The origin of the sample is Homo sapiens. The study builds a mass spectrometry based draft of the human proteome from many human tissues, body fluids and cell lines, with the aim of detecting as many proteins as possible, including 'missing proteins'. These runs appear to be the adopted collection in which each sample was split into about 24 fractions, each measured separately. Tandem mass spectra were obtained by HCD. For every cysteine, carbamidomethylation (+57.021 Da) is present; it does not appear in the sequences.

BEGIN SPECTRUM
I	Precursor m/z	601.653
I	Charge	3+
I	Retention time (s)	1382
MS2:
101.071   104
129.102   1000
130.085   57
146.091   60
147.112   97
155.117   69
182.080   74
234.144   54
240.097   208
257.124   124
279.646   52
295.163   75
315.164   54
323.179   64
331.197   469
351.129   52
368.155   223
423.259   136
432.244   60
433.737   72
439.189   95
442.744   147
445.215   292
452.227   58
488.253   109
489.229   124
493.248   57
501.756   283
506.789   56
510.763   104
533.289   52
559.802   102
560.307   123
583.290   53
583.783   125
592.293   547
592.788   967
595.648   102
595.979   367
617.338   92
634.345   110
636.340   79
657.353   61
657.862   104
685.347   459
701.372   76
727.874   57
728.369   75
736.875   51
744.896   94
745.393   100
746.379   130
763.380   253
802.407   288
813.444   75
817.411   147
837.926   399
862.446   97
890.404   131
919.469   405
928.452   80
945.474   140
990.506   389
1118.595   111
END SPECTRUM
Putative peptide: KADSSPVKAGVETTTPSK, probability 99%
Mods: none
Elemental formula: C76H131N21O29
Share of listed intensity explained: 56%
Bonds covered: 16 of 17
Observed mass: 1801.937 Da
Identified fragments:
129.10	y1-H2O
130.09	y1-NH3
147.11	y1
234.14	y2
315.16	b3
331.20	y3
432.24	y4
433.74	b9-H2O²⁺
442.74	b9²⁺
489.23	b5
533.29	y5
559.80	y11²⁺
560.31	y11²⁺ M+1
595.65	precursor-H2O³⁺
595.98	precursor-NH3³⁺
634.35	y6
657.35	a7
657.86	y13²⁺
685.35	b7
701.37	y14²⁺
727.87	b15-H2O²⁺
728.37	b15-NH3²⁺
736.88	b15²⁺
744.90	y15²⁺
745.39	y15²⁺ M+1
763.38	y7
802.41	y16²⁺
813.44	b8
837.93	y17²⁺
862.45	y8
919.47	y9
990.51	y10
1118.60	y11